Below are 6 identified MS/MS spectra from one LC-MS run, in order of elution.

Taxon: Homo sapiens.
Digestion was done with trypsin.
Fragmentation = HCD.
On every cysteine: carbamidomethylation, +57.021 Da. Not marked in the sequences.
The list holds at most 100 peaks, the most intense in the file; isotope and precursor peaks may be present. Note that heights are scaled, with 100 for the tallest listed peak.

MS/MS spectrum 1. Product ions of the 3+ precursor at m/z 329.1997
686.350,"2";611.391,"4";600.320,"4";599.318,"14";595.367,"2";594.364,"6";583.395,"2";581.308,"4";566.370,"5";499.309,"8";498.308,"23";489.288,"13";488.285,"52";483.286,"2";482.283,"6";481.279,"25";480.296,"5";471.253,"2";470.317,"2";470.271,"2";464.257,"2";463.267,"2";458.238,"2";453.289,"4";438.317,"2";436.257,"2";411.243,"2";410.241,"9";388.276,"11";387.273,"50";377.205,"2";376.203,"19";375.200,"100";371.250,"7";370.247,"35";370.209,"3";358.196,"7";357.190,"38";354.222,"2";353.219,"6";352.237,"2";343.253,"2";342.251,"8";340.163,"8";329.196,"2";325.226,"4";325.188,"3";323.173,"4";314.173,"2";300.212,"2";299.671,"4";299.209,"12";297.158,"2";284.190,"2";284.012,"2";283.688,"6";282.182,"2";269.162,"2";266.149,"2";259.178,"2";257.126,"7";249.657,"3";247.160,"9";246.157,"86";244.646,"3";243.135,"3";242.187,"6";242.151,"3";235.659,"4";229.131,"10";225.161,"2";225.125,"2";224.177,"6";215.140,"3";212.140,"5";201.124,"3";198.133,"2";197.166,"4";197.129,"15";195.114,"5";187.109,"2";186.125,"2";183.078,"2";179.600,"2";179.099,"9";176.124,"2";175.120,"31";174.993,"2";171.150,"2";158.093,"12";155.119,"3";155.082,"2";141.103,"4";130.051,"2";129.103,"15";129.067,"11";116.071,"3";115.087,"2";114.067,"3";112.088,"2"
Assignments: immonium R-NH3 (112.09); internal GA (129.07); b3-H2O 2+ (141.10); y1-NH3 (158.09); y1 (175.12); y1 isotope (176.12); y3-H2O 2+ (179.10); y3-H2O 2+ isotope (179.60); internal LE-CO (215.14); b2-H2O (224.18); internal LE-H2O (225.13); b2-NH3 (225.16); y2-NH3 (229.13); internal QL (242.15); b2 (242.19); internal LE (243.14); y4 2+ (244.65); y2 (246.16); y2 isotope (247.16); b5 2+ (249.66); internal GAQ (257.13); b3-NH3 (282.18); b3 (299.21); y5-H2O 2+ (299.67); b3 isotope (300.21); internal LEA (314.17); a4 (342.25); a4 isotope (343.25); b4-H2O (352.24); b4-NH3 (353.22); b4-NH3 isotope (354.22); y3-H2O (357.19); y3-H2O isotope (358.20); internal LGAQ (370.21); b4 (370.25); b4 isotope (371.25); y3 (375.20); y3 isotope (376.20); y3 2nd isotope (377.21); y4-H2O (470.27); y4-NH3 (471.25); b5-H2O (480.30); b5-NH3 (481.28); b5-NH3 isotope (482.28); b5-NH3 2nd isotope (483.29); y4 (488.29); y4 isotope (489.29); b5 (498.31); b5 isotope (499.31); a6 (583.40); b6-NH3 (594.36); b6-NH3 isotope (595.37); y5-NH3 (599.32); y5-NH3 isotope (600.32); b6 (611.39)
Call: KLGAQLEAR - 0.99
Molecular formula: C42H76N14O13; Neutral mass: 984.577 Da

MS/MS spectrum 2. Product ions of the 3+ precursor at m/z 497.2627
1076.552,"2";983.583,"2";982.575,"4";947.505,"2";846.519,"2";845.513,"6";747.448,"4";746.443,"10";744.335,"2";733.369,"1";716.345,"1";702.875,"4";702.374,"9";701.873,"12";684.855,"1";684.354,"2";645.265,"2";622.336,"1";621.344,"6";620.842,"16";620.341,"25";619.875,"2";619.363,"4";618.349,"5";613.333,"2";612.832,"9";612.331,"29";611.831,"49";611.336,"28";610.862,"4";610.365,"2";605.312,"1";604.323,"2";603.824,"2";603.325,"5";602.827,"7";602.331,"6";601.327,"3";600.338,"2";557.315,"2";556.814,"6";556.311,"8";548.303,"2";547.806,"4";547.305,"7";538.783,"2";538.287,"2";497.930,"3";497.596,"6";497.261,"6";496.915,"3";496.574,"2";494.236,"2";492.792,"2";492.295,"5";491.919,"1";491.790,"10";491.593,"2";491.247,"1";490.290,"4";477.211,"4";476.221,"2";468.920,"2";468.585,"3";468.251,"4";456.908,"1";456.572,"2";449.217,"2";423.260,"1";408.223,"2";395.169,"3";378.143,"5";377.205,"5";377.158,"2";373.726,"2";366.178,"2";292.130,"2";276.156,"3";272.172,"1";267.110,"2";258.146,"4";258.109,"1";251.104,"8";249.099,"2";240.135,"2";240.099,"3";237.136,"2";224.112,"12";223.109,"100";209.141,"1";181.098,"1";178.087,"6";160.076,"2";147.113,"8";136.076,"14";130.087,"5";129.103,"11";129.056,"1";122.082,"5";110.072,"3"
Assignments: immonium H (110.07); y1-H2O (129.10); y1-NH3 (130.09); immonium Y (136.08); y1 (147.11); a2 (223.11); a2 isotope (224.11); y4-NH3 2+ (237.14); internal QE-H2O (240.10); internal EH-H2O (249.10); b2 (251.10); internal QE (258.11); y2-H2O (258.15); internal EH (267.11); y2 (276.16); internal YQ (292.13); internal EHV (366.18); y6 2+ (373.73); internal QEH-H2O (377.16); y3 (377.21); internal QEH (395.17); y7 2+ (423.26); y11 3+ (468.25); y11 3+ isotope (468.59); y11 3+ 2nd isotope (468.92); y4 (490.29); y8 2+ (491.79); y8 2+ isotope (492.30); y8 2+ 2nd isotope (492.79); internal QEHV (494.24); p 3+ (497.26); p 3+ isotope (497.60); p 3+ 2nd isotope (497.93); y9-H2O 2+ (547.31); y9-H2O 2+ isotope (547.81); y9-H2O 2+ 2nd isotope (548.30); y9 2+ (556.31); y9 2+ isotope (556.81); y9 2+ 2nd isotope (557.32); y5-H2O (600.34); y5-NH3 (601.33); y10-H2O 2+ (611.34); y10-NH3 2+ (611.83); y10-NH3 2+ isotope (612.33); y10-NH3 2+ 2nd isotope (612.83); y10-NH3 2+ 3rd isotope (613.33); y5 (618.35); y10 2+ (620.34); y10 2+ isotope (620.84); y10 2+ 2nd isotope (621.34); b5 (645.27); y11 2+ (701.87); y11 2+ isotope (702.37); y11 2+ 2nd isotope (702.88); b6 (744.34); y6 (746.44); y6 isotope (747.45); y7 (845.51); y7 isotope (846.52); y8 (982.58); y8 isotope (983.58)
Call: SYQEHVKQLTEK - 0.99
Molecular formula: C65H104N18O22; Neutral mass: 1488.766 Da

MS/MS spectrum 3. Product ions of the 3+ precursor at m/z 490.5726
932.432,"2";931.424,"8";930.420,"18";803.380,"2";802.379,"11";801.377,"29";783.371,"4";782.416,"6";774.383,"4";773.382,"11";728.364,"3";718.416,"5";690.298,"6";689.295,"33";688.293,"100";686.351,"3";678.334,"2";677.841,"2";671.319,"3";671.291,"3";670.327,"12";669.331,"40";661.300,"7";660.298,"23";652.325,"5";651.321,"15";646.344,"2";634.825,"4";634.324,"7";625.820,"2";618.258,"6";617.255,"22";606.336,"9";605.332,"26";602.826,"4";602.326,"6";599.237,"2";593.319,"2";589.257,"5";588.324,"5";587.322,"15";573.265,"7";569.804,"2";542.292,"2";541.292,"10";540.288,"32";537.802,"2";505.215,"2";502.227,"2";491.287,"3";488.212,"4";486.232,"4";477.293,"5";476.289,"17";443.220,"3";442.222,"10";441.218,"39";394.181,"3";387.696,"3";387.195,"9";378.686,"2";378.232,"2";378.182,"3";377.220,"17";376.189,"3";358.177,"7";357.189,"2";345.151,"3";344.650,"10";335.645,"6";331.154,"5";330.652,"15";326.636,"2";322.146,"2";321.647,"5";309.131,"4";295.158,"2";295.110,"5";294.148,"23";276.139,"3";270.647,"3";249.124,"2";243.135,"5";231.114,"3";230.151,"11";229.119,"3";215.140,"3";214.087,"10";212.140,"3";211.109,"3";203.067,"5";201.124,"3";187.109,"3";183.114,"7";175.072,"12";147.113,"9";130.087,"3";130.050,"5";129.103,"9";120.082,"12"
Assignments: immonium F (120.08); y1-H2O (129.10); y1-NH3 (130.09); y1 (147.11); a2 (175.07); internal EV-CO (201.12); b2 (203.07); internal EV-H2O (211.11); internal IE-CO (215.14); internal EV (229.12); y2-CH4SO (230.15); internal IE (243.14); y4 2+ (270.65); y2-H2O (276.14); y2 (294.15); internal FM[Oxidation] (295.11); b5 2+ (309.13); b6-H2O 2+ (335.65); b6 2+ (344.65); b6 2+ isotope (345.15); internal REA (357.19); internal EVF-H2O (358.18); internal EVF (376.19); y3-CH4SO (377.22); internal VFM[Oxidation] (394.18); y3 (441.22); y3 isotope (442.22); y4-CH4SO (476.29); y4-CH4SO isotope (477.29); internal EREA (486.23); b4 (488.21); internal SERE (502.23); y9-CH4SO 2+ (537.80); y4 (540.29); y4 isotope (541.29); y4 2nd isotope (542.29); y9 2+ (569.80); a5 (589.26); y10-CH4SO 2+ (602.33); y10-CH4SO 2+ isotope (602.83); y5-CH4SO (605.33); y5-CH4SO isotope (606.34); b5 (617.26); b5 isotope (618.26); y10 2+ (634.32); y10 2+ isotope (634.83); y5-H2O (651.32); y5-H2O isotope (652.33); a6 (660.30); a6 isotope (661.30); y5 (669.33); y11 2+ (677.84); b6 (688.29); b6 isotope (689.30); b6 2nd isotope (690.30); y6-CH4SO (718.42); a7 (773.38); a7 isotope (774.38); y6 (782.42); b7-H2O (783.37); b7 (801.38); b7 isotope (802.38); b7 2nd isotope (803.38); b8 (930.42); b8 isotope (931.42); b8 2nd isotope (932.43)
Call: DSEREAIEVFM[Oxidation]K - 0.99
Molecular formula: C62H100N16O23S; Neutral mass: 1468.696 Da

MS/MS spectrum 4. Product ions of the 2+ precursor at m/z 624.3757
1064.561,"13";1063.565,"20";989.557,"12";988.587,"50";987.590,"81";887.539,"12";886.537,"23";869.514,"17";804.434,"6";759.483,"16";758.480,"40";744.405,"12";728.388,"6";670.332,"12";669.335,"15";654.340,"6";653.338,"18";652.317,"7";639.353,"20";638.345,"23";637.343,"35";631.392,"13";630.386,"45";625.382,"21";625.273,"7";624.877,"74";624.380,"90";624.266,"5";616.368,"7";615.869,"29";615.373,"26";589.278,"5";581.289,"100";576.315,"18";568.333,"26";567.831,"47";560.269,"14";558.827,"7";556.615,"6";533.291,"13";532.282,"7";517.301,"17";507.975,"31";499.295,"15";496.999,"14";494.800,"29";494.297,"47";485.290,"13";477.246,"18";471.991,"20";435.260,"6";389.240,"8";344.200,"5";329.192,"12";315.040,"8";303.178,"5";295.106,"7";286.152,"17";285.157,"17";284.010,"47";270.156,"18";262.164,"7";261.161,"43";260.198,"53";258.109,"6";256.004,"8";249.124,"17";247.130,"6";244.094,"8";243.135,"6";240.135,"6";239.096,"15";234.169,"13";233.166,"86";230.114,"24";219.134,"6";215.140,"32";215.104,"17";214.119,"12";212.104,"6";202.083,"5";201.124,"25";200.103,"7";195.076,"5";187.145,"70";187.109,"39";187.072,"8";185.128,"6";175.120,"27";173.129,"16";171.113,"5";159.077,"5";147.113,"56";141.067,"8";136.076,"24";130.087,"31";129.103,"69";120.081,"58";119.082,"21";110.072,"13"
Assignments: immonium F (120.08); y1-H2O (129.10); y1-NH3 (130.09); y1 (147.11); internal TQ-H2O (212.10); internal EL-CO (215.14); internal TQ (230.11); a2 (233.17); a2 isotope (234.17); internal EL (243.14); internal FT (249.12); internal QE (258.11); y2 (260.20); b2 (261.16); b2 isotope (262.16); b3-H2O (344.20); y3 (389.24); y7-NH3 2+ (435.26); y8-H2O 2+ (485.29); y8 2+ (494.30); y8 2+ isotope (494.80); y4 (517.30); y9-H2O 2+ (558.83); y9 2+ (567.83); y9 2+ isotope (568.33); p-H2O 2+ (615.37); p-H2O 2+ isotope (615.87); p-H2O 2+ 2nd isotope (616.37); y5 (630.39); y5 isotope (631.39); y6 (758.48); y6 isotope (759.48); y7-NH3 (869.51); y7 (886.54); y7 isotope (887.54); y8 (987.59); y8 isotope (988.59)
Call: LFTQKLQELK - 0.99
Molecular formula: C58H98N14O16; Neutral mass: 1246.737 Da

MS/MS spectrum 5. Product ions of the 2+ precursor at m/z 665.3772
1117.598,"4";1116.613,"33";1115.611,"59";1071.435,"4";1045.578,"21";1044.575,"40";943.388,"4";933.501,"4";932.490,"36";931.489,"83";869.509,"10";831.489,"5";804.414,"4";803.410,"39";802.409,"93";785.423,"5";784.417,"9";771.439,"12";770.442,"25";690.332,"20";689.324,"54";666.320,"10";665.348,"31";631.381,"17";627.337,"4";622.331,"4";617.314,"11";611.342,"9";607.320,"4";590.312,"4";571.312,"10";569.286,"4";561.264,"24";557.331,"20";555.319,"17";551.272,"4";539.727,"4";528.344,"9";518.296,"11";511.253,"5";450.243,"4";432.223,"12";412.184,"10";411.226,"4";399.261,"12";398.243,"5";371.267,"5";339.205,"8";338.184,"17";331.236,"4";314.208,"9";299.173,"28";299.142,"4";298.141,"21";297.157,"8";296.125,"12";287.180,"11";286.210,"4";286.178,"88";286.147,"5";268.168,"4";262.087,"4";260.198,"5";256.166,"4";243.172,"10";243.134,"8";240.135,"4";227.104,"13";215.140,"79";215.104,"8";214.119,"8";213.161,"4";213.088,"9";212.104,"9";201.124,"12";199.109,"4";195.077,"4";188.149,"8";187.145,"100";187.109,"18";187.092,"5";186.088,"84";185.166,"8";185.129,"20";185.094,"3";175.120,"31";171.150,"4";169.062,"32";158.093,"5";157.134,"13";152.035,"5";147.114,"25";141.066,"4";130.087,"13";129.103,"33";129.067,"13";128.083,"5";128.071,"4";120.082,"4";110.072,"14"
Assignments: y1-NH3 (158.09); y1 (175.12); a2 (187.15); a2 isotope (188.15); b2 (215.14); b3-H2O (268.17); b3 (286.18); b3 isotope (287.18); a4 (371.27); b4 (399.26); y3 (432.22); y4 (561.26); y7 (931.49); y7 isotope (932.49); y7 2nd isotope (933.50); y8 (1044.58); y8 isotope (1045.58); y9 (1115.61); y9 isotope (1116.61)
Call: TLALKLQ[Deamidated]EQER - 0.98
Molecular formula: C57H100N16O20; Neutral mass: 1328.740 Da

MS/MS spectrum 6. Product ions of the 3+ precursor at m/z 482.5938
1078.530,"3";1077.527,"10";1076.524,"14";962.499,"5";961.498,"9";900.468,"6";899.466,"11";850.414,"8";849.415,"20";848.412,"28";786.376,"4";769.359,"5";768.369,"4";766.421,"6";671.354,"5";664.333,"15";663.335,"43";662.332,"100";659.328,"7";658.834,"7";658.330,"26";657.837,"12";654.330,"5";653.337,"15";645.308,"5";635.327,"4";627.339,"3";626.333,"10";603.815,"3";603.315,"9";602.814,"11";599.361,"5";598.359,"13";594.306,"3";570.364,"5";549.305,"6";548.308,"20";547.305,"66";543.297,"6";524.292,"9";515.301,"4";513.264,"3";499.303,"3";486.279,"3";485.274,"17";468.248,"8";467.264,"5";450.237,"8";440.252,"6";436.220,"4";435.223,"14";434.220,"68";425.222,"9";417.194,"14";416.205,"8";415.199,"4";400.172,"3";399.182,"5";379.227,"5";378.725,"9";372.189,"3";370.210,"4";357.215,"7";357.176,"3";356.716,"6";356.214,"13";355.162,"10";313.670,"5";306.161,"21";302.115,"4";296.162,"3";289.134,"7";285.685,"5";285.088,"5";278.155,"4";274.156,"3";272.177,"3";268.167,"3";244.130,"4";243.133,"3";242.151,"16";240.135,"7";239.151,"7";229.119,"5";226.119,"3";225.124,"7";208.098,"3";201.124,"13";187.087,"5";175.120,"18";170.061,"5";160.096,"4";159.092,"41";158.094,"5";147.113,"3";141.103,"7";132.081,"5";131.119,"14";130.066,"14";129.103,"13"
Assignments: y1-NH3 (158.09); immonium W (159.09); immonium W isotope (160.10); y1 (175.12); internal DI-CO (201.12); b2-NH3 (225.12); internal DI (229.12); b2 (242.15); internal KD (244.13); y4 2+ (274.16); y2-NH3 (289.13); internal WD (302.12); y2 (306.16); internal DIQ (357.18); internal KDI (357.22); internal QKD (372.19); internal DIW (415.20); y3-NH3 (417.19); y3 (434.22); y3 isotope (435.22); b7 2+ (450.24); b4-H2O (467.26); b4-NH3 (468.25); b4 (485.27); b4 isotope (486.28); internal KDIW (543.30); y4 (547.31); y4 isotope (548.31); a5 (570.36); y9-NH3 2+ (594.31); b5 (598.36); b5 isotope (599.36); y9 2+ (602.81); y9 2+ isotope (603.32); y9 2+ 2nd isotope (603.82); y5-NH3 (645.31); y10-H2O 2+ (657.84); y10-NH3 2+ (658.33); y10-NH3 2+ isotope (658.83); y5 (662.33); y5 isotope (663.34); y5 2nd isotope (664.33); b6-H2O (766.42); y6 (848.41); y6 isotope (849.42); y6 2nd isotope (850.41); b7 (899.47); b7 isotope (900.47); y7 (961.50); y7 isotope (962.50); y8 (1076.52); y8 isotope (1077.53); y8 2nd isotope (1078.53)
Call: LQKDIWDIQMR - 0.99
Molecular formula: C64H104N18O18S; Neutral mass: 1444.760 Da